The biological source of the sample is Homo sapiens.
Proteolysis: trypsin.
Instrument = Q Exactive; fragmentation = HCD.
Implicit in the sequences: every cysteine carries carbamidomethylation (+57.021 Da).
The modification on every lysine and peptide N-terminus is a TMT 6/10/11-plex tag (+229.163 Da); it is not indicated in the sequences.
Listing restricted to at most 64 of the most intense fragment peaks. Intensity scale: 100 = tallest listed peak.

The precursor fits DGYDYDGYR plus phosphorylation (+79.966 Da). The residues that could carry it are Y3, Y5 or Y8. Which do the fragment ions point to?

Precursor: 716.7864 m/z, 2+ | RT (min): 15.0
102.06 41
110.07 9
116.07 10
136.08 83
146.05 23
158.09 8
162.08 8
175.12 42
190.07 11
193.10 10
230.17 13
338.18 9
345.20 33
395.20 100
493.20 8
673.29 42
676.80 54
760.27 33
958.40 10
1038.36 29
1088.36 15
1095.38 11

It sits on Y3: DGY[Phospho]DYDGYR. For y_5 at 673.29 and b_4 at 760.27, Y3 gives a match and placement on Y5 gives none. There is a fit between y_3 at 395.20, y_5 at 673.29 and b_4 at 760.27 and Y3, and none between y_3 at 395.20, y_5 at 673.29 and b_4 at 760.27 and Y8.

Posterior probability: 99%
What each peak is: Y immonium at 136.08, y_1-NH3 at 158.09, y_1 at 175.12, whole tag at 230.17, y_2 at 338.18, b_1 at 345.20, y_3 at 395.20, y_4-NH3 at 493.20, y_5 at 673.29, b_4 at 760.27, b_6 at 1038.36, y_8 at 1088.36, b_7 at 1095.38